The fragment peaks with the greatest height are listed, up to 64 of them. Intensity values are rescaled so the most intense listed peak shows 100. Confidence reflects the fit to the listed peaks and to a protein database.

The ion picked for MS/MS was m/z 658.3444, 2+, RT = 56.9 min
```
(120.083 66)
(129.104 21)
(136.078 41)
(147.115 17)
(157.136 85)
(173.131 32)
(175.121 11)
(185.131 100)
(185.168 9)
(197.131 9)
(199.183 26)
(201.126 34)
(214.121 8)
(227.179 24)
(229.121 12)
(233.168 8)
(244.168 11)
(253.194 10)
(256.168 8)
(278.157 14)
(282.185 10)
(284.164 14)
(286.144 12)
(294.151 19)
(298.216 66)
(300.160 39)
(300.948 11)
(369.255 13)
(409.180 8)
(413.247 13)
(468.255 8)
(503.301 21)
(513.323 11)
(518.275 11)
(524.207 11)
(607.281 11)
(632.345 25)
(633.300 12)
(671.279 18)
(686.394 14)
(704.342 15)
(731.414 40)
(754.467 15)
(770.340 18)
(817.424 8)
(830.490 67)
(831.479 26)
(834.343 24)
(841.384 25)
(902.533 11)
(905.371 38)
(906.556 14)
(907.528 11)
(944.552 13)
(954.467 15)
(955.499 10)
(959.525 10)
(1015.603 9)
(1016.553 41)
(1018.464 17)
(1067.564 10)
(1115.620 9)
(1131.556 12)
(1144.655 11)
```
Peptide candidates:
1. AILLAYFDDM(+15.99)K [99%]
Modifications: oxidation on M10; Chemical formula: C61H94N12O18S; Monoisotopic mass: 1314.6530 Da; Precursor mass error: +16.2 ppm; Share of listed intensity explained: 45%; Backbone bonds with an ion: 9 of 10; Protein: Regulatory protein, TetR (C122C_1596, A0A9Q3SW05); Residues: 128-138; Order not shown by the fragments: A1-I2
Peak labels:
  120.083 imm(F)
  129.104 y1-18
  136.078 imm(Y)
  147.115 y1
  157.136 a2
  185.131 b2
  294.151 y2
  298.216 b3
  409.180 y3
  524.207 y4
  607.281 y5-64
  671.279 y5
  770.340 y6-64
  834.343 y6
  841.384 y7-64
  905.371 y7
  954.467 y8-64
  1018.464 y8
  1131.556 y9

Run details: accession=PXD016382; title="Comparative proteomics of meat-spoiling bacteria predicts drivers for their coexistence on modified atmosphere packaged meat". Conditions of this sample: material: bacterial cells; medium: meat simulation medium; time: exponential growth phase. Peptides were generated by digestion with trypsin. Note that the data were acquired on Q Exactive HF-X with HCD fragmentation.